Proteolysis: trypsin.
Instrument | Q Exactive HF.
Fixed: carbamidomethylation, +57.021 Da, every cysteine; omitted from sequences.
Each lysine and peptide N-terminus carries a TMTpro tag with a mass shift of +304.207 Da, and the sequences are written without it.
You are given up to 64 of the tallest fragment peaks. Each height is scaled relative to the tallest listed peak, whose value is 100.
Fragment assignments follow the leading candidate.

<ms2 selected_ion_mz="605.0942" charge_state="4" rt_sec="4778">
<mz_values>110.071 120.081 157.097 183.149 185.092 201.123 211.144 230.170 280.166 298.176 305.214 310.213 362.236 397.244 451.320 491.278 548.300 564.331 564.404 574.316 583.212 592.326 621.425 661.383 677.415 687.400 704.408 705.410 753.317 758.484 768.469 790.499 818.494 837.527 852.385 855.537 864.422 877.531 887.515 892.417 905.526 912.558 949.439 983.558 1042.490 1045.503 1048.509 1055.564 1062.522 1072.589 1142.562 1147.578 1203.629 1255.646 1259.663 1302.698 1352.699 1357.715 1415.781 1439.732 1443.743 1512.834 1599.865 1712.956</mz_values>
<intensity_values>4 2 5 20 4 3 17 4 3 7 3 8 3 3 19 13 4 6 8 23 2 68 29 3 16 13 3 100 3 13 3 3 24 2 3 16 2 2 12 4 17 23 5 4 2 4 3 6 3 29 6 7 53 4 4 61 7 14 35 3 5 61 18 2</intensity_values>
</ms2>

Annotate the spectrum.
y1 = 451.32; y2 = 564.40; y3 = 621.43; y4 = 758.48; y5 = 855.54; y6 = 912.56; y7 = 1072.59; y8 = 1203.63; y9 = 1302.70; y10 = 1415.78; y11 = 1512.83; y12 = 1599.87; y13 = 1712.96; b1 = 362.24; b2 = 491.28; b3 = 592.33; b4 = 705.41; b5 = 818.49; b6 = 905.53; y7-NH3 = 1055.56; b3-H2O = 574.32; b4-H2O = 687.40; b6-H2O = 887.52; a3 = 564.33; a4 = 677.42; a5 = 790.50; a6 = 877.53; internal-SP-CO = 157.10; internal-PL-CO = 183.15; internal-SP = 185.09; internal-LS = 201.12; internal-PL = 211.14; internal-LSP-H2O = 280.17; internal-LSP = 298.18; internal-PLV = 310.21; internal-SPLV = 397.24; imm. H = 110.07; cleaved tag = 305.21

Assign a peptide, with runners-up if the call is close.
GETLLSPLVMCGPHGLK
Chance of being right: 99%

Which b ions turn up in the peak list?
b1, b2, b3, b4, b5 and b6.

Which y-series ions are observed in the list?
y1, y2, y3, y4, y5, y6, y7, y8, y9, y10, y11, y12 and y13.